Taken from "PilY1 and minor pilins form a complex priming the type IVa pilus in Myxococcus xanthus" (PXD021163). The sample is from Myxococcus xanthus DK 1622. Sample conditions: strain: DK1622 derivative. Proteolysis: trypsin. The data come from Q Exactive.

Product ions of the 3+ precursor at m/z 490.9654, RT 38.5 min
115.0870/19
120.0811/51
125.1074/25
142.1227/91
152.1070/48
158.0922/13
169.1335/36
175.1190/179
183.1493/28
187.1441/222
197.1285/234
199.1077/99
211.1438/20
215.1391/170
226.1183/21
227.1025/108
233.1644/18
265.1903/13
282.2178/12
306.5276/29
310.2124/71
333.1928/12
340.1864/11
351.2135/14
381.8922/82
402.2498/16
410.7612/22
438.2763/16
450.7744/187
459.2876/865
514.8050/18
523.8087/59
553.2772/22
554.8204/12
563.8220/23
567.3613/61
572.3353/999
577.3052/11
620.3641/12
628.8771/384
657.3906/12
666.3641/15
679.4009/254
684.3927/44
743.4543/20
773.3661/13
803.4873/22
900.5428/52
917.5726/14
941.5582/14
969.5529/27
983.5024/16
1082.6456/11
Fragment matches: y1 at 175.1190, y5 at 567.3613, y7 2+ at 410.7612, y8 at 917.5726, y8 2+ at 459.2876, y9 2+ at 523.8087, y10 2+ at 572.3353, y10 3+ at 381.8922, y11 2+ at 628.8771, y12 2+ at 679.4009, b2 at 215.1391, y1-NH3 at 158.0922, y7-NH3 at 803.4873, y7-NH3 2+ at 402.2498, y8-NH3 at 900.5428, y8-NH3 2+ at 450.7744, y9-H2O 2+ at 514.8050, y10-NH3 2+ at 563.8220, y11-NH3 2+ at 620.3641, b2-H2O at 197.1285, b3-H2O at 310.2124, a2 at 187.1441, int(LP-CO) at 183.1493, int(PE-CO) at 199.1077, int(LP) at 211.1438, int(PE) at 227.1025, int(LPE) at 340.1864, int(PPR) at 351.2135, int(PEPPR) at 577.3052
Sequence: LTLPEPPRPPVVR
Assignment confidence: almost certain
Close rivals: none found
Molecular formula: C68H115N19O17
Calculated mass: 1469.8718 Da
Precursor mass error: +1.7 ppm
Intensity explained: 88%
Bonds covered: 8 of 12
From protein: Lipoprotein (MXAN_4966, Q1D2K1)
Residues: 176-188
Protein's organism: Myxococcus xanthus
Observed mass: 1469.874 Da